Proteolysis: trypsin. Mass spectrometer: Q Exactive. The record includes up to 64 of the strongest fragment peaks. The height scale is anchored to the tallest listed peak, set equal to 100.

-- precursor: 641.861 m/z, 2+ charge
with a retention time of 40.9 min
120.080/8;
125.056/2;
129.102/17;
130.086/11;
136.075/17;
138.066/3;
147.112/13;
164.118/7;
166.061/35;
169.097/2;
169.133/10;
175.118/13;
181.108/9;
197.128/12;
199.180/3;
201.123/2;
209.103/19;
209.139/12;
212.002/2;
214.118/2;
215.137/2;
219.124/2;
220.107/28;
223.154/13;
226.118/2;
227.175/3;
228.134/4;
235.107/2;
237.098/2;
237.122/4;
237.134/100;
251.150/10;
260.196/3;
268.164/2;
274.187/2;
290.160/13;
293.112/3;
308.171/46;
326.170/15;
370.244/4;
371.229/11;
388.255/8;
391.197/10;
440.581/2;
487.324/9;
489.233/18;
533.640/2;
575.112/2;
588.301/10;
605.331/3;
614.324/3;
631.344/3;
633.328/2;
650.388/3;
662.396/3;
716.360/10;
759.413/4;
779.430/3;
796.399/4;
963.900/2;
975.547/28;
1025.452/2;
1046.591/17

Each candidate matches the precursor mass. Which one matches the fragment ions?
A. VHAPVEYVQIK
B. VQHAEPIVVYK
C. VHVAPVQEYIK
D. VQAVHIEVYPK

VHAPVEYVQIK, choice A.

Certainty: 99%
Assignments: {"y(1)-H2O": 129.102, "y(1)-NH3": 130.086, "imm. Y": 136.075, "y(1)": 147.112, "internal AP": 169.097, "internal PV-CO": 169.133, "internal HA-CO": 181.108, "internal PV": 197.128, "internal HA": 209.103, "a(2)": 209.139, "b(2)-H2O": 219.124, "internal VQ": 228.134, "b(2)": 237.134, "y(2)": 260.196, "internal APV": 268.164, "b(3)-H2O": 290.160, "internal EY": 293.112, "b(3)": 308.171, "internal PVE": 326.170, "y(3)-H2O": 370.244, "y(3)-NH3": 371.229, "y(3)": 388.255, "internal YVQ": 391.197, "y(4)": 487.324, "internal PVEY": 489.233, "internal PVEYV": 588.301, "b(6)": 633.328, "y(5)": 650.388, "internal PVEYVQ": 716.360, "y(6)": 779.430, "b(7)": 796.399, "y(8)": 975.547, "y(9)": 1046.591}